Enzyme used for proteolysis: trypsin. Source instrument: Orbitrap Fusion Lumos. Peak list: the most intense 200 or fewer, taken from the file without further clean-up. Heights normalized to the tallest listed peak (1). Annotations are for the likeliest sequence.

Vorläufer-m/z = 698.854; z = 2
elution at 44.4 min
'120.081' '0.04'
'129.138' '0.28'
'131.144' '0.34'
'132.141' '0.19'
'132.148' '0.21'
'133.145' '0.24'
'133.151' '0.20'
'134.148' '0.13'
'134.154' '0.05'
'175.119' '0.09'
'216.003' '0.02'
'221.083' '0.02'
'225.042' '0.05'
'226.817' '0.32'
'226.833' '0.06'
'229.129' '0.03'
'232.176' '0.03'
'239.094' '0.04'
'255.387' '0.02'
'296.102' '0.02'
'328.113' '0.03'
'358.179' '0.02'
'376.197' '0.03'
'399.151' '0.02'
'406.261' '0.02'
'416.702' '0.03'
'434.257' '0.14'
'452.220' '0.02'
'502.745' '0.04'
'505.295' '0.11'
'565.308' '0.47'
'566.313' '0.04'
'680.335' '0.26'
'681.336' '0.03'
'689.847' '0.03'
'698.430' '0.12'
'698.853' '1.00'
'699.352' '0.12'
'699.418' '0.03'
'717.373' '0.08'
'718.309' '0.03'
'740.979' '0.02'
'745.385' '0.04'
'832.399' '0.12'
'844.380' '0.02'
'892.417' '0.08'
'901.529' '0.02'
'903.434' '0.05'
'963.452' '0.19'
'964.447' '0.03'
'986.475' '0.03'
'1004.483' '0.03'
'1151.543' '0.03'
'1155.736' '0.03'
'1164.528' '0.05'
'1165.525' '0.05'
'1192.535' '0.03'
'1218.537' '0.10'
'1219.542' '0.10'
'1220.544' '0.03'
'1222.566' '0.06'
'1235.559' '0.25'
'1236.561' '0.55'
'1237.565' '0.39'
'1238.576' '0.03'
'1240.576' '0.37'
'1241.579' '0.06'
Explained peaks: [(175.12, "y1"), (565.31, "y5"), (680.34, "y6"), (892.42, "y8"), (963.45, "y9"), (434.26, "b1"), (505.30, "b2"), (717.37, "b4"), (832.40, "b5"), (903.43, "b6"), (1004.48, "b7"), (1151.54, "b8"), (229.13, "y2-17"), (376.20, "y3-17"), (986.48, "b7-18"), (406.26, "a1"), (689.85, "p-18^2"), (698.85, "p^2"), (328.11, "PDD internal"), (399.15, "APDD internal"), (120.08, "imm(F)"), (129.14, "reporter ion"), (131.14, "reporter ion"), (132.14, "reporter ion"), (132.15, "reporter ion"), (133.15, "reporter ion"), (133.15, "reporter ion"), (134.15, "reporter ion"), (134.15, "reporter ion"), (566.31, "y5+i"), (681.34, "y6+i"), (699.35, "p^2+i"), (964.45, "y9+i")]
Sequence: [TMTpro]-EAPDDATFAR (high)
PTMs: a TMTpro tag on the N-terminus
Monoisotopic mass: 1395.6955 Da
Matched intensity: 60%
Neutral mass: 1395.693 Da
Residues the ladder does not order: P3-D4